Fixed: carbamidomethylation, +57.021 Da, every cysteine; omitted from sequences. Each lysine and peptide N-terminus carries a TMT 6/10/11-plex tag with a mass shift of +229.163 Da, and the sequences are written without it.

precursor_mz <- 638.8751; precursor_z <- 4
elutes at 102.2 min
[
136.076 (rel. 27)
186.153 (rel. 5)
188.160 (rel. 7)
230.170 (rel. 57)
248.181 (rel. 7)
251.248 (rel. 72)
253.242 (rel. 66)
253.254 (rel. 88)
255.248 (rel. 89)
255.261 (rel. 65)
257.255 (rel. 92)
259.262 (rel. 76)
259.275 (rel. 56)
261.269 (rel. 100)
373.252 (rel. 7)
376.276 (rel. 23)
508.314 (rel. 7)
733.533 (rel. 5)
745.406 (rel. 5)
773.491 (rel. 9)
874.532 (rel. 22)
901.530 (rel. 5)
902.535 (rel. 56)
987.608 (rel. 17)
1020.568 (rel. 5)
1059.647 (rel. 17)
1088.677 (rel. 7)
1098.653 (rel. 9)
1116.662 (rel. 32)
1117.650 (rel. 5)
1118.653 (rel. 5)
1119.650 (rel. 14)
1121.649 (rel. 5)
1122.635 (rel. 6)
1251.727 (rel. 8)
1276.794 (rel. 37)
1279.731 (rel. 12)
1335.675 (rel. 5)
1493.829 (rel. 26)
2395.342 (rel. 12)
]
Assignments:
376.276 → y1
733.533 → y2
773.491 → b3
902.535 → b4
508.314 → b5++
1116.662 → b6
1279.731 → b7
1493.829 → b9
1098.653 → b6-H2O
1088.677 → a6
1251.727 → a7
136.076 → imm. Y
230.170 → intact tag
First choice: KGEEITYVDYYKK
Probability: 99%
Chemical formula: C108[13C]16H194N20[15N]4O32; Calculated monoisotopic mass: 2551.4709 Da; Matched intensity: 24%; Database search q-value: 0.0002; Measured neutral mass: 2551.471 Da

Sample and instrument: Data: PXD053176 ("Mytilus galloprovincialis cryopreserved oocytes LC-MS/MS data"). Origin (species): Mytilus galloprovincialis. Sample details: material: oocytes; multiplexed conditions: seawater control, DMSO 1.5 M, ethylene glycol 1.5 M, each cryoprotectant with flash freezing or monitored slow freezing; fraction: 6. Proteolytic enzyme: trypsin. For these measurements the instrument was LTQ Orbitrap Elite.